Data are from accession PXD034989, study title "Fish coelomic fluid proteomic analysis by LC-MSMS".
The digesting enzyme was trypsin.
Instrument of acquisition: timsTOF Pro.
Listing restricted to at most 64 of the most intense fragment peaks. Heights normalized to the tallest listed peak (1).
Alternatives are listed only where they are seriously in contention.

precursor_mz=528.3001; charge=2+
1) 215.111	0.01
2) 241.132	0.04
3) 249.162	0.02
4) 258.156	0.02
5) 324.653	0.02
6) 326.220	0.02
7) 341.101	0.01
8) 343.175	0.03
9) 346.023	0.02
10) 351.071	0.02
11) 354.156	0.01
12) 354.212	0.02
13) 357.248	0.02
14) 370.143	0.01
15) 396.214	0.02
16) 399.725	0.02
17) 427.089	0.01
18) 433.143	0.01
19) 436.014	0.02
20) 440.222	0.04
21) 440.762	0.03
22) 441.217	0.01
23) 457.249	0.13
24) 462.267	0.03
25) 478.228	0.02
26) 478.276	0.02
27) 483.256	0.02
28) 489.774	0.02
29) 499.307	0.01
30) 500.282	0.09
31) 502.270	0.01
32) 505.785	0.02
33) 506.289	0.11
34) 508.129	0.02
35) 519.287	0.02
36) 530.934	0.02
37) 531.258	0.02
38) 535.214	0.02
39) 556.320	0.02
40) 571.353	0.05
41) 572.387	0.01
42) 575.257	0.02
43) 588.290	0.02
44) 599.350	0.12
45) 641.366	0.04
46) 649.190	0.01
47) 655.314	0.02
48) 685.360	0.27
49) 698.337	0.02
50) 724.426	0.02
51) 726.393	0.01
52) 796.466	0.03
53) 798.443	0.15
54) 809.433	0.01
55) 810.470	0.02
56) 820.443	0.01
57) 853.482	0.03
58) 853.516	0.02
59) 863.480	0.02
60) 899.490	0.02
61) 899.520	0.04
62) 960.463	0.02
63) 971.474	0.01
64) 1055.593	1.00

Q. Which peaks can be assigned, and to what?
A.
ion	m/z
y2-NH3	215.111
b2-NH3	241.132
b2	258.156
y3-NH3	343.175
b3-NH3	354.212
y7 2+	399.725
y4-NH3	440.222
y4	457.249
b4-NH3	483.256
b4	500.282
y5	556.320
a5	571.353
b5	599.350
y6	685.360
y7	798.443
b8-H2O	863.480
precursor	1055.593

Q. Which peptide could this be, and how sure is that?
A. TRIEVPQGR [99%]